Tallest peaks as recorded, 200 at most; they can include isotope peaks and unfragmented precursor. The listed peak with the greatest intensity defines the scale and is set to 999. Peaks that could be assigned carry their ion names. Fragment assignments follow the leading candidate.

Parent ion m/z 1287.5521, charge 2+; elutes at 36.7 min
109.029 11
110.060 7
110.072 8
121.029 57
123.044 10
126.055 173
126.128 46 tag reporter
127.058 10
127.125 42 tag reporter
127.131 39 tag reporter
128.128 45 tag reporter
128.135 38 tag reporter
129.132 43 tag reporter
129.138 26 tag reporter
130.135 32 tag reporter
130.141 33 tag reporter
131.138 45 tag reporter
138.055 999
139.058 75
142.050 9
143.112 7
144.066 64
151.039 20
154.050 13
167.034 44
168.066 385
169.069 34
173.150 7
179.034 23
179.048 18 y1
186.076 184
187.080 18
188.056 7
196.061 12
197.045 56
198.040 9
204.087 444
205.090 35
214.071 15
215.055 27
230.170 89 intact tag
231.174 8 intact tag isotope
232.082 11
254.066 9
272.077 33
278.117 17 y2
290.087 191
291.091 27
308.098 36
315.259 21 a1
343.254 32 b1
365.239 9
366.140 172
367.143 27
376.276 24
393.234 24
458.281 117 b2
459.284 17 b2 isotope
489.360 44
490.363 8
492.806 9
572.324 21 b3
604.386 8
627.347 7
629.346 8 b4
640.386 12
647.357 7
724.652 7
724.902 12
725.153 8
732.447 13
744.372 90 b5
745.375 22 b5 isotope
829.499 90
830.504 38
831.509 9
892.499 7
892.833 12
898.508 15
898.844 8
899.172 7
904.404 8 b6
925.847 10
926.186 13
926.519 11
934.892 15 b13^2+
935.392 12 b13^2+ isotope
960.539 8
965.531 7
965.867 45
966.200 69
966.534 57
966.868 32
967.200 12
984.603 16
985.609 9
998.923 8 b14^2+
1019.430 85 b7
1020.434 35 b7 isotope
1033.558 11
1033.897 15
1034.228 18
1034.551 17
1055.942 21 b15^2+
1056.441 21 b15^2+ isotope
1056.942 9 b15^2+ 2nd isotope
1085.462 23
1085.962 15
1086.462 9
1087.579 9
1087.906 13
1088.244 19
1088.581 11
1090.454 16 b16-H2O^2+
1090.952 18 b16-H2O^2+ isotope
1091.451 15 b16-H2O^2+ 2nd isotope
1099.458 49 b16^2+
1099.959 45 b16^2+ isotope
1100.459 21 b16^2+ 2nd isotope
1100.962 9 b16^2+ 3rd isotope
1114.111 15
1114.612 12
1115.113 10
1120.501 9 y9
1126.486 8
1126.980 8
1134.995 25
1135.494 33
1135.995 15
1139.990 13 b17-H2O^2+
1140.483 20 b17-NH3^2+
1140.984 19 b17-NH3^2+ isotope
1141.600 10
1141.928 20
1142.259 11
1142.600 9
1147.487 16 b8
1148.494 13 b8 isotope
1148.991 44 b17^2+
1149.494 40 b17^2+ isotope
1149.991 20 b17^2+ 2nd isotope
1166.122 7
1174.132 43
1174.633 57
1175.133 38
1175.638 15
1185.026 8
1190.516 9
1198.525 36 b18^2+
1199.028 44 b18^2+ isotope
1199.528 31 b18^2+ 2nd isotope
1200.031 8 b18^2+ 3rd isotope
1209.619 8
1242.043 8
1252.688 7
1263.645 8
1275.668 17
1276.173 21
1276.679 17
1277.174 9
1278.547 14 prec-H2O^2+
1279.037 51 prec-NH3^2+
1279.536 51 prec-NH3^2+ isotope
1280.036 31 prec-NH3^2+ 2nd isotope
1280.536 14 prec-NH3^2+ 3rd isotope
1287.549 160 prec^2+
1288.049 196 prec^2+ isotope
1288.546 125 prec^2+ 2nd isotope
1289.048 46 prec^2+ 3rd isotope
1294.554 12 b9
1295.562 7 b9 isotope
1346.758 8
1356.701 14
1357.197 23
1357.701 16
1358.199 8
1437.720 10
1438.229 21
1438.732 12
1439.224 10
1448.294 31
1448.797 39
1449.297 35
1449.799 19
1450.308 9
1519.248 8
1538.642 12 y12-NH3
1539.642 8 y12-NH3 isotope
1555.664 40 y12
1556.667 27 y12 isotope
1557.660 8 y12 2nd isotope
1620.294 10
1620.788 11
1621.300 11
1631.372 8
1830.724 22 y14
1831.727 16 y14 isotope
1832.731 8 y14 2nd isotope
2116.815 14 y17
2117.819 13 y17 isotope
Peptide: (tmt)-LDNGDC(cam)DQFC(cam)REEQNSVVC(cam) (confidence 0.99)
PTMs: a TMT 6/10/11-plex tag on the N-terminus, carbamidomethylation on C6, carbamidomethylation on C10 and carbamidomethylation on C19; Calculated monoisotopic mass: 2573.0784 Da; Bond coverage: 16 of 18; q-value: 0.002; Protein's organism: Mus musculus; Neutral mass: 2573.090 Da; Termini: one end was not made by the enzyme; Residues whose order the peaks leave open: R11-E13

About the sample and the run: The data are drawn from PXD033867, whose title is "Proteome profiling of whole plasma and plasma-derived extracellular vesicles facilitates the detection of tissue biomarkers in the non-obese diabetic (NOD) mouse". Sampled organism(s): Mus musculus. Sample conditions: strain: NOD; fraction: HiRIEF fraction 01. The proteins underwent trypsin digestion. Fragment spectra were generated by HCD and measured on Q Exactive HF.